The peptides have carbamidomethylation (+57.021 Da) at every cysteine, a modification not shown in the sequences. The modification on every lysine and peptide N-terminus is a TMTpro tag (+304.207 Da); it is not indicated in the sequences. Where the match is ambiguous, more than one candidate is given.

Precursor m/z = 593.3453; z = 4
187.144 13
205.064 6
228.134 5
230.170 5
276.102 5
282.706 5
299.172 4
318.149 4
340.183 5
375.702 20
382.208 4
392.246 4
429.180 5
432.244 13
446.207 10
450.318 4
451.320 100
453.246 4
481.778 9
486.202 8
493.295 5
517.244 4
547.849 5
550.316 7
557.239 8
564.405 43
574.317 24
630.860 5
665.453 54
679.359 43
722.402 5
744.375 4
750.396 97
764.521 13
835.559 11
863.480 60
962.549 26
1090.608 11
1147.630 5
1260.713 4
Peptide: STGEALVQGLM[Oxidation]GAAVTLK
Estimated confidence: 99%
Competing matches: -
Modifications: oxidation on M11
Chemical formula: C91[13C]14H182N22[15N]4O32S
Error: +1.5 ppm
Matched intensity: 79%
Backbone bonds with an ion: 15 of 17
Protein match: Ubiquinone biosynthesis protein COQ9, mitochondrial (Coq9, Q8K1Z0)
Residues the ladder does not order: M11-A13
Fragment ions: y1 = 451.32, b5 = 750.40, b6 = 863.48, y3 = 665.45, y2 = 564.41, b4 = 679.36, b7 = 962.55, y4 = 764.52, y5 = 835.56, b8 = 1090.61, internal QGLM[Oxidation] = 446.21, b3 = 550.32, internal M[Oxidation]G = 205.06, internal M[Oxidation]GA = 276.10, a5 = 722.40, b9 = 1147.63, internal VQ = 228.13, y2^2+ = 282.71, b2 = 493.30, internal GLM[Oxidation] = 318.15, b10 = 1260.71, internal QGL = 299.17, b1 = 392.25

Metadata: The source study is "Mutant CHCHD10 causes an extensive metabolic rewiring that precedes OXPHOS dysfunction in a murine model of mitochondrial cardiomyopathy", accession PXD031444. The sample was taken from Mus musculus. Conditions of this sample: material: heart. Protease used: trypsin. The instrument in this experiment was Orbitrap Fusion Lumos; ions were fragmented by HCD.